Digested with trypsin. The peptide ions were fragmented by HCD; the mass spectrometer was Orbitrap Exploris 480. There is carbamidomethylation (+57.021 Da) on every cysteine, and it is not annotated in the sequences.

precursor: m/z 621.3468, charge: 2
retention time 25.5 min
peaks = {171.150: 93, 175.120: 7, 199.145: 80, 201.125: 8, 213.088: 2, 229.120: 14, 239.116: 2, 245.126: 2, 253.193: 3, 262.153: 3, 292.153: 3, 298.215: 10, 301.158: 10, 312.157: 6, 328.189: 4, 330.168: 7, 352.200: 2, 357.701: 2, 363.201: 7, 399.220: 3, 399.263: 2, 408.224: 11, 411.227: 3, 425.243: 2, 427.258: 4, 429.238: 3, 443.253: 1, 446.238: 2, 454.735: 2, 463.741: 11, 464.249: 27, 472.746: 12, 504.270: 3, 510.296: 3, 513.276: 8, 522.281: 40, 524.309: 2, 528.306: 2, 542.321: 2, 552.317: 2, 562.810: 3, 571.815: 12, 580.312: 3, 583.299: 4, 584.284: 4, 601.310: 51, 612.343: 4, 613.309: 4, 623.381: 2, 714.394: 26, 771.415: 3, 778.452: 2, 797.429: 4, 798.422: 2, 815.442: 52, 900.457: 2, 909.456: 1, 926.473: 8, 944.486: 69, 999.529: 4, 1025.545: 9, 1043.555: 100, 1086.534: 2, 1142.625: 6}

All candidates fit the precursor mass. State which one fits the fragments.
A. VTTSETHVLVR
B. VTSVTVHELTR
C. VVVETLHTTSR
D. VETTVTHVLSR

Option C.

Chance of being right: 99%
Ions assigned:
y1+ 175.12
y2+ 262.15
y3+ 363.20
y4+ 464.25
y5+ 601.31
y5++ 301.16
y6+ 714.39
y6++ 357.70
y7+ 815.44
y7++ 408.22
y8+ 944.49
y8++ 472.75
y9+ 1043.56
y9++ 522.28
y10+ 1142.63
y10++ 571.82
b2+ 199.15
b3+ 298.22
b4+ 427.26
b5+ 528.31
b7+ 778.45
y2-NH3+ 245.13
y4-H2O+ 446.24
y5-H2O+ 583.30
y5-NH3+ 584.28
y5-H2O++ 292.15
y7-H2O+ 797.43
y7-NH3+ 798.42
y7-H2O++ 399.22
y8-H2O+ 926.47
y8-H2O++ 463.74
y9-H2O+ 1025.55
y9-H2O++ 513.28
y10-H2O++ 562.81
b5-H2O+ 510.30
b6-H2O+ 623.38
a2+ 171.15
a4+ 399.26
precursor-H2O++ 612.34
int(VE-CO) 201.13
int(VE) 229.12
int(HT) 239.12
int(VET-H2O) 312.16
int(VVE) 328.19
int(VET) 330.17
int(TLH) 352.20
int(VVET) 429.24
int(VETL) 443.25